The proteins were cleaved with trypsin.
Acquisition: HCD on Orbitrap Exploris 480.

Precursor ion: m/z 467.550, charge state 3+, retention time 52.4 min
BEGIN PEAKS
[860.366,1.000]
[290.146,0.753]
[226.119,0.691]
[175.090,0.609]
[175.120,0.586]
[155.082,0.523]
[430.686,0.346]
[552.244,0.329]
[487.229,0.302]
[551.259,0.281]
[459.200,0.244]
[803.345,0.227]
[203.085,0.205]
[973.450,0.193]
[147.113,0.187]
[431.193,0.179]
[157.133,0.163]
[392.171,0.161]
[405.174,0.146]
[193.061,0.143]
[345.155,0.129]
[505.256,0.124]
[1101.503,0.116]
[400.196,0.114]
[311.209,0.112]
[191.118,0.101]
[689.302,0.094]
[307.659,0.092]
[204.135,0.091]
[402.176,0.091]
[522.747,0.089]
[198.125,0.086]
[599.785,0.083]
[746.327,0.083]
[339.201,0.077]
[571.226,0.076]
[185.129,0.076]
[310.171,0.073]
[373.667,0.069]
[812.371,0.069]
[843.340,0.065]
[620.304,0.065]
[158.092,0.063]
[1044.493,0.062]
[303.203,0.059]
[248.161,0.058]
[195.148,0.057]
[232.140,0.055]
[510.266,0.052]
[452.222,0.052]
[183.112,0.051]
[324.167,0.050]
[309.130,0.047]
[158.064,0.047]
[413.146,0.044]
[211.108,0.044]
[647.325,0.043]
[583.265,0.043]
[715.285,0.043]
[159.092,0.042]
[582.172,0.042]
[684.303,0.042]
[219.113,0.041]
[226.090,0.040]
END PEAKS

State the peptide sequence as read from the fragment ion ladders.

In neutral form, the 3+ precursor at m/z 467.550 has a mass of 1399.628 Da.

Take water plus a proton (19.018) as the start and read the y series from the C-terminus:
y1 175.120: +156.102 = R
y2 290.146: +115.026 = D
y3 405.174: +115.028 = D
y4 552.244: +147.070 = F
y5 689.302: +137.058 = H
y6 746.327: +57.025 = G
y7 803.345: +57.018 = G
y8 860.366: +57.021 = G
y9 973.450: +113.084 = L/I
y10 1044.493: +71.043 = A
y11 1101.503: +57.010 = G
From the final y ion to the whole peptide (MH+): 299.13 = an open gap

These steps get as far as {299.13}GALGGGHFDDR, leaving the gaps open. L is written for L/I.

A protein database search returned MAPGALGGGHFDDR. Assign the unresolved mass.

299.13 = MAP (calculated 299.130)
Whole peptide: calculated 1399.630 Da, measured 1399.628.

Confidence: 0.99
Peak identities:
155.082 int PG
157.133 int AL-CO
158.092 y1-NH3
175.090 a2
175.120 y1
185.129 int AL
203.085 b2
226.119 int APG
290.146 y2
309.130 int GGGH
339.201 int PGAL
345.155 y5 2+
373.667 y6 2+
400.196 y12 3+
402.176 y7 2+
405.174 y3
430.686 y8 2+
487.229 y9 2+
522.747 y10 2+
551.259 y11 2+
552.244 y4
599.785 y12 2+
689.302 y5
746.327 y6
803.345 y7
843.340 y8-NH3
860.366 y8
973.450 y9
1044.493 y10
1101.503 y11